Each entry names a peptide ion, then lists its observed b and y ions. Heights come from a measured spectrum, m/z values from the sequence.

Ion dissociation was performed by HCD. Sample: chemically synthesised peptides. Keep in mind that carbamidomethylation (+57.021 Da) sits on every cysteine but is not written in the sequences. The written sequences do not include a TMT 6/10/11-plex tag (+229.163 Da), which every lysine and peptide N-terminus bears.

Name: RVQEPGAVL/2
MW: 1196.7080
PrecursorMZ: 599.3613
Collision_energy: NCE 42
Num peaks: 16
132.102 12 y1
231.170 15 y2
371.724 35 b4++
386.271 12 b1
420.250 26 b5++
448.761 100 b6++
456.282 5 y5
484.280 61 b7++
485.340 6 b2
533.814 6 b8++
585.324 2 y6
613.398 8 b3
742.441 21 b4
839.494 2 b5
896.515 24 b6
967.552 25 b7

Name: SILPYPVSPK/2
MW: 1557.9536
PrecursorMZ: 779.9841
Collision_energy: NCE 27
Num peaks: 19
317.202 9 b1
376.276 5 y1
378.744 3 y5++
430.286 32 b2
473.328 36 y2
508.803 3 y7++
543.370 100 b3
560.361 23 y3
565.345 4 y8++
640.423 2 b4
659.429 2 y4
756.482 40 y5
803.486 26 b5
919.545 5 y6
999.608 8 b7
1016.598 56 y7
1086.640 11 b8
1129.682 10 y8
1242.766 2 y9

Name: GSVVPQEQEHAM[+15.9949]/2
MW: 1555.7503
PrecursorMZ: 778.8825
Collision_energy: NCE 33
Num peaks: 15
166.053 2 y1
237.090 4 y2
287.192 3 b1
374.149 25 y3
374.224 6 b2
473.292 21 b3
503.192 4 y4
572.361 100 b4
660.841 61 b10++
696.359 33 b11++
797.472 8 b6
926.514 12 b7
985.404 18 y8
1054.573 13 b8
1183.616 31 b9

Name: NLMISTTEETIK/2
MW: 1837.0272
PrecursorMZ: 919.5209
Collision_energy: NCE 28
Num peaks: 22
344.213 57 b1
376.276 100 y1
457.297 67 b2
489.360 17 y2
588.338 97 b3
590.407 33 y3
701.422 79 b4
719.450 20 y4
788.454 28 b5
848.493 15 y5
889.501 12 b6
949.540 20 y6
990.549 8 b7
1050.588 20 y7
1119.592 16 b8
1137.620 73 y8
1248.634 16 b9
1250.704 32 y9
1349.682 19 b10
1381.745 25 y10
1462.766 9 b11
1494.829 7 y11

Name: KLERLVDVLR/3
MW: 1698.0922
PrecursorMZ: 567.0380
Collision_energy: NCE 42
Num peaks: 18
175.119 100 y1
288.203 10 y2
294.218 8 b1++
350.760 4 b2++
387.271 48 y3
415.281 6 b3++
435.780 4 y7++
493.332 8 b4++
502.298 4 y4
549.874 3 b5++
587.428 5 b1
599.408 4 b6++
601.367 3 y5
656.921 48 b7++
706.456 6 b8++
714.451 7 y6
762.997 16 b9++
829.555 2 b3